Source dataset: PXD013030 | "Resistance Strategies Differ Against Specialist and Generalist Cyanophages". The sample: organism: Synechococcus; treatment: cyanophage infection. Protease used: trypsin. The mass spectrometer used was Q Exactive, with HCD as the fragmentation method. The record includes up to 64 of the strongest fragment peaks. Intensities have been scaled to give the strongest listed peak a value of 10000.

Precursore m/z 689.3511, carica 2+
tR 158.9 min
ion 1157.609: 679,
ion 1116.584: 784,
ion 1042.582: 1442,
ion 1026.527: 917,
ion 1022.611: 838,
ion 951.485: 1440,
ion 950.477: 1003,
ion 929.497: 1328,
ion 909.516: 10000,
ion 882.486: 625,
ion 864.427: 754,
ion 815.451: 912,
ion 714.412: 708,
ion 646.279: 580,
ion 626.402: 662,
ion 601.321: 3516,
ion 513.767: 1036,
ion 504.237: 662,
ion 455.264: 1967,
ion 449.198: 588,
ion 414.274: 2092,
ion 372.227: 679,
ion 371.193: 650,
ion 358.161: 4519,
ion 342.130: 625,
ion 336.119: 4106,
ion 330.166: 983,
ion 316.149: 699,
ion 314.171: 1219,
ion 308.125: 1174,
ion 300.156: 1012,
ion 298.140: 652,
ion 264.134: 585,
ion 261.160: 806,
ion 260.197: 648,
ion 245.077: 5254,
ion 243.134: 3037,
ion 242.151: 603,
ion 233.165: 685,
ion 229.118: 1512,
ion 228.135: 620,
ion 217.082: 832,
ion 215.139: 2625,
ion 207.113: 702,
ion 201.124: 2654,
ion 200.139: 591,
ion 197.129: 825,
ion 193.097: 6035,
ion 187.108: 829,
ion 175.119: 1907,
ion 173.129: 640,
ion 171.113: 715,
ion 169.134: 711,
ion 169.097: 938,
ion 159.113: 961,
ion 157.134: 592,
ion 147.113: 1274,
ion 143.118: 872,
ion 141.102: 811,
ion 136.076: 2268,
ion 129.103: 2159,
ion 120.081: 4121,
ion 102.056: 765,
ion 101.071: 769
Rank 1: (+57.02)-YDLNTLPDELK
Estimated probability: 85%
Mods: carbamidomethylation on the N-terminus
Chemical formula: C61H96N14O22
Theoretical neutral mass: 1376.6824 Da
Intensity explained: 34%
Bonds covered: 8 of 10
Order not shown by the fragments: P7-E9
Peak labels:
ion 1157.609: 679 "y10",
ion 1116.584: 784 "?",
ion 1042.582: 1442 "y9",
ion 1026.527: 917 "?",
ion 1022.611: 838 "?",
ion 951.485: 1440 "?",
ion 950.477: 1003 "?",
ion 929.497: 1328 "y8",
ion 909.516: 10000 "?",
ion 882.486: 625 "?",
ion 864.427: 754 "?",
ion 815.451: 912 "y7",
ion 714.412: 708 "y6",
ion 646.279: 580 "b5-H2O",
ion 626.402: 662 "?",
ion 601.321: 3516 "y5",
ion 513.767: 1036 "?",
ion 504.237: 662 "?",
ion 455.264: 1967 "?",
ion 449.198: 588 "?",
ion 414.274: 2092 "?",
ion 372.227: 679 "?",
ion 371.193: 650 "?",
ion 358.161: 4519 "int. DEL",
ion 342.130: 625 "int. PDE",
ion 336.119: 4106 "b2",
ion 330.166: 983 "?",
ion 316.149: 699 "?",
ion 314.171: 1219 "?",
ion 308.125: 1174 "a2",
ion 300.156: 1012 "?",
ion 298.140: 652 "?",
ion 264.134: 585 "?",
ion 261.160: 806 "?",
ion 260.197: 648 "y2",
ion 245.077: 5254 "?",
ion 243.134: 3037 "?",
ion 242.151: 603 "?",
ion 233.165: 685 "?",
ion 229.118: 1512 "?",
ion 228.135: 620 "?",
ion 217.082: 832 "?",
ion 215.139: 2625 "?",
ion 207.113: 702 "?",
ion 201.124: 2654 "?",
ion 200.139: 591 "?",
ion 197.129: 825 "?",
ion 193.097: 6035 "a1",
ion 187.108: 829 "?",
ion 175.119: 1907 "?",
ion 173.129: 640 "?",
ion 171.113: 715 "?",
ion 169.134: 711 "?",
ion 169.097: 938 "?",
ion 159.113: 961 "?",
ion 157.134: 592 "?",
ion 147.113: 1274 "y1",
ion 143.118: 872 "?",
ion 141.102: 811 "?",
ion 136.076: 2268 "imm(Y)",
ion 129.103: 2159 "y1-H2O",
ion 120.081: 4121 "?",
ion 102.056: 765 "imm(E)",
ion 101.071: 769 "?"